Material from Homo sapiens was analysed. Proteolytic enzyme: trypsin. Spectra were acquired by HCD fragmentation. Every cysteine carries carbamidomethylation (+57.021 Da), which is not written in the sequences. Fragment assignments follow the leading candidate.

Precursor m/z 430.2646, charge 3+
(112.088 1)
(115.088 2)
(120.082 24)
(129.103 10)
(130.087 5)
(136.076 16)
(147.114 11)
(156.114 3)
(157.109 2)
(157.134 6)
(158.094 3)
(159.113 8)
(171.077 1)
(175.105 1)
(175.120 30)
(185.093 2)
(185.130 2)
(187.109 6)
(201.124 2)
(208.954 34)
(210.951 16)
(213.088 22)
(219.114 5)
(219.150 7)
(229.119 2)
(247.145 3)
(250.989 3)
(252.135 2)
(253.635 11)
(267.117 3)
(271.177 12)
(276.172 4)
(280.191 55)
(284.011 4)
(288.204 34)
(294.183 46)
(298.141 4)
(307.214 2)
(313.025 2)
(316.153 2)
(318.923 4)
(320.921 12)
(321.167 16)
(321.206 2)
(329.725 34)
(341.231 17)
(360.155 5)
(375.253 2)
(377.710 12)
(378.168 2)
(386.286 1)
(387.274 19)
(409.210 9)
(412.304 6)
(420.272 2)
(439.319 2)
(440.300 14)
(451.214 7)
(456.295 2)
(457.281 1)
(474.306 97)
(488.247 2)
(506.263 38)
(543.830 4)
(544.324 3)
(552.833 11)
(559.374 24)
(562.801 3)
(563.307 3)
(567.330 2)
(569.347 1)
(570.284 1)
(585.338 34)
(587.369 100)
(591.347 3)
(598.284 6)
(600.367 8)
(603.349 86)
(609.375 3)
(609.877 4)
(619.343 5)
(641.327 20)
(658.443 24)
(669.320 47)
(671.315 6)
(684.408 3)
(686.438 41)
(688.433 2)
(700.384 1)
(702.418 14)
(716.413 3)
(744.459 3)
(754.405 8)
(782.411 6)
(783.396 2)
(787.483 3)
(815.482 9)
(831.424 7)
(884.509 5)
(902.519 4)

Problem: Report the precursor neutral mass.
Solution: 1287.772 Da, from (m/z − 1.00728) × 3.

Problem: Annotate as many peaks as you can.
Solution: 112.088: immonium R-NH3; 120.082: immonium F; 157.109: y(1)-H2O; 157.134: a(2); 158.094: y(1)-NH3; 159.113: int. SV-CO; 175.120: y(1); 185.130: b(2); 187.109: int. SV; 201.124: int. VE-CO; 219.150: int. VF-CO; 229.119: int. VE; 247.145: int. VF; 271.177: y(2)-NH3; 288.204: y(2); 298.141: int. VES-H2O; 316.153: int. VES; 341.231: b(3); 387.274: y(3); 412.304: a(4); 440.300: b(4); 456.295: y(4)-H2O; 457.281: y(4)-NH3; 474.306: y(4); 543.830: y(9)-H2O^2+; 544.324: y(9)-NH3^2+; 552.833: y(9)^2+; 559.374: a(5); 585.338: y(5)-H2O; 587.369: b(5); 600.367: y(10)-H2O^2+; 603.349: y(5); 609.375: y(10)^2+; 609.877: y(10)^2+ isotope; 658.443: a(6); 684.408: y(6)-H2O; 686.438: b(6); 702.418: y(6); 787.483: a(7); 815.482: b(7); 884.509: b(8)-H2O; 902.519: b(8)

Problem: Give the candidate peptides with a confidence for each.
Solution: ALRVFVESVLR - 99%

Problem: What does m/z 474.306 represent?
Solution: The peak at m/z 474.306 is y(4): the last 4 residues (SVLR), charge 1+.

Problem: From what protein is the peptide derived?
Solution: V-type proton ATPase subunit C 1 (ATP6V1C1, P21283), residues 299 to 309; the same sequence is also encoded elsewhere (other genes: 1).

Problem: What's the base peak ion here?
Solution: The signal at m/z 587.369 corresponds to b(5), namely the first 5 residues (ALRVF), charge 1+.

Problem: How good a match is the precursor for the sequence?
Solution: Taking 430.2627 as the calculated m/z, the error equals +4.4 ppm.